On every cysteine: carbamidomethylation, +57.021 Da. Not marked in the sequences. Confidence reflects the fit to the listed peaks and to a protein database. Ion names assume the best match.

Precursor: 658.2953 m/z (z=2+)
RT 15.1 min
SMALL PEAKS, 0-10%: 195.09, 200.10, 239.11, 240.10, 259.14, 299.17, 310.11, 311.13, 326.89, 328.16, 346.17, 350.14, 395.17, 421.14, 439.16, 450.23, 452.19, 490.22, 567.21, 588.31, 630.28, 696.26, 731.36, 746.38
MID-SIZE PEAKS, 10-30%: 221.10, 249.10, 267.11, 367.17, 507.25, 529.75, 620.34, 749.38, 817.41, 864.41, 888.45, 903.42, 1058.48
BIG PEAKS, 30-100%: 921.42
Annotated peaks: 450.23 = y4; 507.25 = y5 +G; 620.34 = y6 +L; 749.38 = y7 +E; 864.41 = y8 +D; 921.42 = y9 +G; 1058.48 = y10 +H; 529.75 = y10^2+; 395.17 = b4; 452.19 = b5 +G; 567.21 = b6 +D; 696.26 = b7 +E; 259.14 = y2-NH3; 346.17 = y3-NH3; 490.22 = y5-NH3; 731.36 = y7-H2O; 903.42 = y9-H2O; 240.10 = b3-H2O; 367.17 = a4; 195.09 = int HG; 239.11 = int EH-CO; 249.10 = int EH-H2O; 267.11 = int EH; 310.11 = int HGD; 439.16 = int EHGD
Call: GAEHGDELGSSTR
Conf.: confident, 99%
Molecular formula: C51H82N18O23
Theoretical neutral mass: 1314.5800 Da
Intensity explained: 81%
Cleavages seen: 7 of 12
From protein: Calpain-like cysteine peptidase (LMXM_20_1280, E9AUR8)

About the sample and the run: The sample derives from Leishmania mexicana MHOM/GT/2001/U1103. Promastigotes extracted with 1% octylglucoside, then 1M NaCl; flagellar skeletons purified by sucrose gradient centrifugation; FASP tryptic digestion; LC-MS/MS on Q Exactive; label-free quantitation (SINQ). Sample details: strain: MHOM/GT/2001/U1103 Cas9 T7; material: flagellar skeletons (axonemes) of promastigotes; genotype: parental (Cas9 T7); extract: detergent- and salt-insoluble flagellar skeleton fraction. The proteins had been digested by trypsin. Acquisition: HCD on Q Exactive.